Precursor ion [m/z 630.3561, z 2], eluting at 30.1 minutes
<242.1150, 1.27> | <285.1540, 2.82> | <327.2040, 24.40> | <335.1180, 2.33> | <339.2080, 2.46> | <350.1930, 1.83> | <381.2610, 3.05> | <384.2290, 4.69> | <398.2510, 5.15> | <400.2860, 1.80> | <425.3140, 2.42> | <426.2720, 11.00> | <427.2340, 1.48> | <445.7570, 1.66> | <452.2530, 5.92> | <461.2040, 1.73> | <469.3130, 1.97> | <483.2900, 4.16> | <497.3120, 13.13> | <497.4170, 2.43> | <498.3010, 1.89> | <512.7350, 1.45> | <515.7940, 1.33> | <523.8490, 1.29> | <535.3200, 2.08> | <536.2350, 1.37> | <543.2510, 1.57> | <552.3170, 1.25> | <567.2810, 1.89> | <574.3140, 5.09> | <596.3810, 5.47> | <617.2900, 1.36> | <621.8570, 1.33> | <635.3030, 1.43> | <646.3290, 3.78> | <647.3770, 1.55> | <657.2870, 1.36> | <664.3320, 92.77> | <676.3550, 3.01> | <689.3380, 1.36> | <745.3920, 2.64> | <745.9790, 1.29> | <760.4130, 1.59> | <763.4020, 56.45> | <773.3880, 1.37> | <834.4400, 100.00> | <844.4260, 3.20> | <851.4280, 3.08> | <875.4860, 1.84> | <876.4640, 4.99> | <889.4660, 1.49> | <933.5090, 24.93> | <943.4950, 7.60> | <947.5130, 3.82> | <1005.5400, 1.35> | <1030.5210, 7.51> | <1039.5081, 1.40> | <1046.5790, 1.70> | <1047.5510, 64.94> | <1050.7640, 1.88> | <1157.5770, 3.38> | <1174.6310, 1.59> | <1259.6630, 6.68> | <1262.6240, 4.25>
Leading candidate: not identified

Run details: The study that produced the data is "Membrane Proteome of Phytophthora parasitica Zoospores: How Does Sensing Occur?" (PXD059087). The sample under study is from Phytophthora nicotianae. Sample details: material: zoospore flagella membrane fraction; time: zoospore stage; medium: V8 liquid medium, then 2% water agar for 7 days, zoospores released in water; extract: membrane-enriched (Mem-PER), SDS-PAGE gel band in-gel tryptic digest. Digest: trypsin. Instrument for these spectra: timsTOF Pro.